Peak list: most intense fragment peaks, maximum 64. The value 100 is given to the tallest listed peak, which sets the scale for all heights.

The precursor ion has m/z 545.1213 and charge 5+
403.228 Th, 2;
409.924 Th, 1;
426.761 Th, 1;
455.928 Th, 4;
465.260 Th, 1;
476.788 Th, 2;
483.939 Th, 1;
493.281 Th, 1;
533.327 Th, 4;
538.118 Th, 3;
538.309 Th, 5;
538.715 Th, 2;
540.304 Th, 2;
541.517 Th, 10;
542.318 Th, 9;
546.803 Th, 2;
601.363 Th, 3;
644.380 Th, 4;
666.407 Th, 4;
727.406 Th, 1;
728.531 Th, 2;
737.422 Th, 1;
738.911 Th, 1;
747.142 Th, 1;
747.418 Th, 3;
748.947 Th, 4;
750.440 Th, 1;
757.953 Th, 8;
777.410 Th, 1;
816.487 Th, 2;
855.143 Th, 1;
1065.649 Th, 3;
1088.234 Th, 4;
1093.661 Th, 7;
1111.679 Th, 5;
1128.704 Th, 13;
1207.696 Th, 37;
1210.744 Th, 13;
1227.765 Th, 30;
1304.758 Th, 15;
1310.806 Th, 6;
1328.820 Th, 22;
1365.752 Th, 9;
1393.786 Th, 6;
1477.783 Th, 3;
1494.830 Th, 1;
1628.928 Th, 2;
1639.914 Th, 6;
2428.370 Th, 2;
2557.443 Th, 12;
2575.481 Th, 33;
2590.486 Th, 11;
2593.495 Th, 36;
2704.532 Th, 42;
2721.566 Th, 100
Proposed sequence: LSKRNPRQINWTVLYRRKHKK
Est. probability: 0.90
Could also be: none in contention
Mods: none
Elemental formula: C122H205N43O28
Precursor error: -8.7 ppm
Intensity explained: 70%
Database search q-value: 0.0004
Taxon: Homo sapiens
Measured neutral mass: 2720.570 Da
Order not shown by the fragments: S2-R7, Q8-I9, L14-H19
What each peak is:
1128.704,y8+
1227.765,y9+ +V
409.924,y9+++
1328.820,y10+ +T
757.953,y11++ +W
1628.928,y12+ +N
1304.758,y20++
426.761,b7++
1093.661,b9+ +QI
1207.696,b10+ +N
403.228,b10+++
1393.786,b11+ +W
465.260,b11+++
1494.830,b12+ +T
816.487,b19+++
2575.481,b20+ +K
1111.679,y8-NH3+
1210.744,y9-NH3+
1310.806,y10-H2O+
748.947,y11-H2O++
2590.486,y20-H2O+
538.309,b9-H2O++
1477.783,b12-NH3+
738.911,b12-H2O++
2557.443,b20-H2O+
1065.649,a9+
541.517,prec-H2O^5
2721.566,prec+

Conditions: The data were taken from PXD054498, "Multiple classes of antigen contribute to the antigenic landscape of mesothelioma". Taxon: Homo sapiens. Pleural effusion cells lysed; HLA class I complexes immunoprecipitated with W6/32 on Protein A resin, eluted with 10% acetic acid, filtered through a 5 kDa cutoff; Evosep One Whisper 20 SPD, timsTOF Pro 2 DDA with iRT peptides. The workflow contained no protease digestion step. Instrument: Bruker Daltonics timsTOF series.